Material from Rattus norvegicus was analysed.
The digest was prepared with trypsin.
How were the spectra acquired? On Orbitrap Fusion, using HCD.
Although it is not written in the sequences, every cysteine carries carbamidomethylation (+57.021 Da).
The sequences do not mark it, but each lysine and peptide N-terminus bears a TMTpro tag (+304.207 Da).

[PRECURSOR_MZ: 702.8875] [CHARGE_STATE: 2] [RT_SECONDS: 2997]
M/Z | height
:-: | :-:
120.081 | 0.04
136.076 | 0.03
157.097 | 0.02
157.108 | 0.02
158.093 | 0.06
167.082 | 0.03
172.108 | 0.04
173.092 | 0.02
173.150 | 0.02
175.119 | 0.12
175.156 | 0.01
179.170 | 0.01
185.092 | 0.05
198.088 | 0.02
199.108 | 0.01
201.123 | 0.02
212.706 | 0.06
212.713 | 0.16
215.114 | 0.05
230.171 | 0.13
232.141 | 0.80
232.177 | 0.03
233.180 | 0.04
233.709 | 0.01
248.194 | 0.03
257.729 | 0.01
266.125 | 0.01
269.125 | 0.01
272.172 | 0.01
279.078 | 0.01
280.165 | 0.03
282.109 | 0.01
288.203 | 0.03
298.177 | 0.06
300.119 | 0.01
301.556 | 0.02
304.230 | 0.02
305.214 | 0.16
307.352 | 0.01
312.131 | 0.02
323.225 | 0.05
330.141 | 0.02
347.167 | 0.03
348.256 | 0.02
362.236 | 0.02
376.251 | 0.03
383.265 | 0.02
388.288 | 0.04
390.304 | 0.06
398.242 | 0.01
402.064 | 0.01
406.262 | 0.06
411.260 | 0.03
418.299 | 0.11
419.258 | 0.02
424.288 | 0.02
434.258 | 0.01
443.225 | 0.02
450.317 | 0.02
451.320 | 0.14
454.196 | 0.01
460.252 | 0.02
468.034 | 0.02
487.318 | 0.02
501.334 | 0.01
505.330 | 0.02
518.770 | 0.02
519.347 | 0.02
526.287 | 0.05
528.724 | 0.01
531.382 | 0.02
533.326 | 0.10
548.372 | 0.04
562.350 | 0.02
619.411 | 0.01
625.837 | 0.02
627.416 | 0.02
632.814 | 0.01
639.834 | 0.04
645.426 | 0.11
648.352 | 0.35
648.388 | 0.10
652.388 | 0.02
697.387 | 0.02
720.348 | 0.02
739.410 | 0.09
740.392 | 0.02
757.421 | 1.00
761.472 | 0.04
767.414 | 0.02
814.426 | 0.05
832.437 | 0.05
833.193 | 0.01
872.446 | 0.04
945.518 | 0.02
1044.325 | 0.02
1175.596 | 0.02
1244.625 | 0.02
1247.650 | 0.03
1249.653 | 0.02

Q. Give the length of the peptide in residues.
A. 10 residues long.

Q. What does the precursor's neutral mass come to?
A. In daltons, 1403.760, from (m/z − 1.00728) × 2.

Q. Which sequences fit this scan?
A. LDDPSLLDGR - 99%

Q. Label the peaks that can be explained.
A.
ion	m/z
int PS-CO	157.10
y_1-H2O	157.11
y_1-NH3	158.09
int PS-H2O	167.08
y_1	175.12
int PS	185.09
int SL	201.12
y_2-NH3	215.11
y_2	232.14
int PSL-H2O	280.17
int DPS-H2O	282.11
int PSL	298.18
int DPS	300.12
whole tag	305.21
y_3-NH3	330.14
y_3	347.17
a_1	390.30
int PSLL	411.26
b_1	418.30
y_4-NH3	443.23
y_4	460.25
a_2	505.33
int PSLLD	526.29
b_2	533.33
b_3	648.35
y_7-H2O	739.41
y_7-NH3	740.39
y_7	757.42
b_5-H2O	814.43
b_5	832.44
y_8	872.45
b_6	945.52